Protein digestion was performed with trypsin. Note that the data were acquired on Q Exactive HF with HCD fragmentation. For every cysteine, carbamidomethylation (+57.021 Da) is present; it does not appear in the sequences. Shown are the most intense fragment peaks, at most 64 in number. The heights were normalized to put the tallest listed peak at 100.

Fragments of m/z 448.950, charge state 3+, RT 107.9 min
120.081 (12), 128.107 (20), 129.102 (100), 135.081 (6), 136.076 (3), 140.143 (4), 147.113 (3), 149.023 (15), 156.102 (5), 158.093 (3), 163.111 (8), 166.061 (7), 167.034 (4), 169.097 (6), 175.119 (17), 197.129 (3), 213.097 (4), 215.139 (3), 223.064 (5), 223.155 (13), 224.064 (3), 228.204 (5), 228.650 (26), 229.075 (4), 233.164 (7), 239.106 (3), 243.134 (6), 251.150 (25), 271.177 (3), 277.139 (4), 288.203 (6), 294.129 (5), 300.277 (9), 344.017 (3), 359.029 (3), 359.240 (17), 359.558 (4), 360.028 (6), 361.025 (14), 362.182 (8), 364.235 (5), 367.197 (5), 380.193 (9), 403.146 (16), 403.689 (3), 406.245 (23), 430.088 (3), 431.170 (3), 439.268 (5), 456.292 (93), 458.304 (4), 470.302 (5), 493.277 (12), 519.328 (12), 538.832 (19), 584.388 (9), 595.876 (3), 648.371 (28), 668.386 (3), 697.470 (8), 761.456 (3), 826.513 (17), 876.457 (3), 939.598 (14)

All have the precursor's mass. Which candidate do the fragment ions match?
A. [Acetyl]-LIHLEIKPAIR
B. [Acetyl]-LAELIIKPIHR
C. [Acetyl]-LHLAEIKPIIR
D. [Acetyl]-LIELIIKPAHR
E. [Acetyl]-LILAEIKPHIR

A, that is, [Acetyl]-LIHLEIKPAIR.

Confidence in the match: 90%
Marked peaks:
456.292 → y4
648.371 → b5
228.650 → y4^2
251.150 → internal-IH
406.245 → b3
128.107 → a1
538.832 → y9^2
175.119 → y1
359.240 → y3
826.513 → y7
939.598 → y8
223.155 → internal-IH-CO
519.328 → b4
493.277 → internal-IHLE
584.388 → y5
380.193 → internal-HLE
362.182 → internal-HLE-H2O
697.470 → y6
169.097 → internal-PA
243.134 → internal-LE
288.203 → y2
156.102 → b1
439.268 → y4-NH3
364.235 → internal-IHL
470.302 → y8^2
359.558 → y9^3
271.177 → y2-NH3
158.093 → y1-NH3
761.456 → b6
215.139 → internal-LE-CO